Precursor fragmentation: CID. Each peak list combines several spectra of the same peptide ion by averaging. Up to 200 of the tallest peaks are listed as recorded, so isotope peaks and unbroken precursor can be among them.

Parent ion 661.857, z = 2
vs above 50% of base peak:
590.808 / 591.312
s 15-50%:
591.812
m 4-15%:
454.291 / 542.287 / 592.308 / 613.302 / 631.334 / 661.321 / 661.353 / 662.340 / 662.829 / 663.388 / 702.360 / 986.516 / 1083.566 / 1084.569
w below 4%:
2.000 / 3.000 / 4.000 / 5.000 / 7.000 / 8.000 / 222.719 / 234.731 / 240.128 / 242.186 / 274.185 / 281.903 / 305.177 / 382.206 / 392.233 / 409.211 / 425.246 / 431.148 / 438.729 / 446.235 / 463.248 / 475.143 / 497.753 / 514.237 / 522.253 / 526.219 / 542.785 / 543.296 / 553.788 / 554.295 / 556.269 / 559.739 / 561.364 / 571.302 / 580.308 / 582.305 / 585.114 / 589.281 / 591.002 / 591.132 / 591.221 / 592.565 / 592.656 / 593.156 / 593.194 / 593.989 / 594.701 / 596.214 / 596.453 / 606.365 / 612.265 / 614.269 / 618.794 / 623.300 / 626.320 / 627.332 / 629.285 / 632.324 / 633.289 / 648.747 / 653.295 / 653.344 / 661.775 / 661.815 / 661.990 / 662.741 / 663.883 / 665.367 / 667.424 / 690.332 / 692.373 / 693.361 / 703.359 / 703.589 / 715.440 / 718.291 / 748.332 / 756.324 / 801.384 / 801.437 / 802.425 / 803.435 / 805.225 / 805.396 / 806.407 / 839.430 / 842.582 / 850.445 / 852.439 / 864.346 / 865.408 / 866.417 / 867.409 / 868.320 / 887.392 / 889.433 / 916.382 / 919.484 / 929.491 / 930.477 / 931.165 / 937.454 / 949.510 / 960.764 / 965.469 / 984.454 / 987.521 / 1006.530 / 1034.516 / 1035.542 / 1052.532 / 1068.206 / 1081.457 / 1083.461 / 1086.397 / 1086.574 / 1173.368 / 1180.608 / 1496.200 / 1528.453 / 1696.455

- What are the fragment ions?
  y3 +ASK at 305.18 | y5 +SA at 463.25 | y7 +PA at 631.33 | y8 +A at 702.36 | y9 +V at 801.44 | y11 +GA at 929.49 | y12 +G at 986.52 | y13 +P at 1083.57 | y13++ at 542.29 | y14 +P at 1180.61 | y14++ at 590.81 | y15++ +A at 626.32 | b3 +AAP at 240.13 | b7 at 522.25 | b9 +VA at 692.37 | y7-H2O at 613.30 | y14-NH3++ at 582.31 | precursor-NH3++ at 653.34 | int(PGGAV) at 382.21 | y13++ 13C at 542.79 | y13++ 13C2 at 543.30 | y8 13C at 703.36 | y12 13C at 987.52

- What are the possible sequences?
  AAPPGGAVAPASAASK
Confidence: 0.99
Lower-ranked matches: none

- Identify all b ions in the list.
  b3, b7 and b9.

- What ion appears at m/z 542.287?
  m/z 542.287 is y13++: the last 13 residues (PGGAVAPASAASK), charge 2+.